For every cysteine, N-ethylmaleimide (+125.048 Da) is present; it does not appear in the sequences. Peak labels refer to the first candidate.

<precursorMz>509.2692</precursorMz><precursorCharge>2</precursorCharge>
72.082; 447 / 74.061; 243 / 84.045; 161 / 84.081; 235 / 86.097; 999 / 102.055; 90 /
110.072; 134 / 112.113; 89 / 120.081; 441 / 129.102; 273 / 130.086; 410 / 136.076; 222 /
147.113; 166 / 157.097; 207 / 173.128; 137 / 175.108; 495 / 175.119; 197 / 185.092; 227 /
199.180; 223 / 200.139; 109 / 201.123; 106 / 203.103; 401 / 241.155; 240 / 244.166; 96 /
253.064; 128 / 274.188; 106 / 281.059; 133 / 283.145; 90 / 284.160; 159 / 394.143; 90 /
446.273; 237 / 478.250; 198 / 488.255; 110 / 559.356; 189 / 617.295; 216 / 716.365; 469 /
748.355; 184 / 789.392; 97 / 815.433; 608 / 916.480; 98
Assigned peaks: 147.113 y(1) | 488.255 y(3) | 617.295 y(4) | 716.365 y(5) | 815.433 y(6) | 916.480 y(7) | 203.103 b(2) | 129.102 y(1)-H2O | 130.086 y(1)-NH3 | 185.092 b(2)-H2O | 284.160 b(3)-H2O | 74.061 a(1) | 175.108 a(2) | 173.128 internal TV-CO | 201.123 internal TV | 72.082 immonium V | 84.045 immonium E-H2O | 84.081 immonium K-NH3 | 86.097 immonium L/I | 102.055 immonium E
Candidate: TTVVECLK (almost certain, 99%)
Cleavages seen: 6 of 7; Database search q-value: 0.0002; Neutral mass: 1016.524 Da; Residues the ladder does not order: C6-L7

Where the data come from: The sample derives from Drosophila melanogaster. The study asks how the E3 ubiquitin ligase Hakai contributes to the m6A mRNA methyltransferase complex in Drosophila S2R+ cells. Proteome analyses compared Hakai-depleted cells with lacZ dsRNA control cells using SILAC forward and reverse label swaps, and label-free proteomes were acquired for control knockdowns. Conditions of this sample: strain: S2R+; material: cells; genotype: control knockdown (lacZ dsRNA). The protease used was trypsin. Tandem mass spectra were obtained on Q Exactive Plus by means of HCD fragmentation.